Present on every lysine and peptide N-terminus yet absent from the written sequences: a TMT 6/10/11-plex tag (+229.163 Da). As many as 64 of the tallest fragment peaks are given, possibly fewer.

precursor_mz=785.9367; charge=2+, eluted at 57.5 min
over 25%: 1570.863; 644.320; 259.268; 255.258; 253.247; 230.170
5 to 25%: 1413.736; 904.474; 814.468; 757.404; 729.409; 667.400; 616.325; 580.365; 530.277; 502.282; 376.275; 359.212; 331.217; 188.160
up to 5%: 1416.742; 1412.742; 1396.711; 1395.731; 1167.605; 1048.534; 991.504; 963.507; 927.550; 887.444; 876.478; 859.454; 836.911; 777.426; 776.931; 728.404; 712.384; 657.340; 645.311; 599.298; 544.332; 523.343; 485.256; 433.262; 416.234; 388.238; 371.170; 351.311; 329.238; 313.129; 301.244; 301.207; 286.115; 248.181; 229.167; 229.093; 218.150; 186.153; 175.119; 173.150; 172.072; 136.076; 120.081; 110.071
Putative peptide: EGNNIFSGFK
Assignment confidence: 0.99
PTMs: only the fixed ones; Mass error: +2.0 ppm; Neutral mass: 1569.859 Da; Specificity: one end was not made by the enzyme; Residues whose order the peaks leave open: none
What each peak is:
  120.081 imm(F)
  230.170 intact tag
  286.115 int. GNN
  331.217 a1
  359.212 b1
  376.275 y1
  388.238 a2
  416.234 b2
  502.282 a3
  523.343 y2
  530.277 b3
  580.365 y3
  616.325 a4
  644.320 b4
  667.400 y4
  729.409 a5
  757.404 b5
  776.931 parent-H2O^2
  777.426 parent-NH3^2
  814.468 y5
  876.478 a6
  887.444 b6-NH3
  904.474 b6
  927.550 y6
  963.507 a7
  991.504 b7
  1048.534 b8
  1570.863 parent

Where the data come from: The sample material stems from Lathyrus oleraceus subsp. oleraceus. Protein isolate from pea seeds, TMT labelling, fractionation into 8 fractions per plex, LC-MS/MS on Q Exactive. The protein sample was treated with trypsin for digestion. The mass spectrometer used for acquisition was Q Exactive.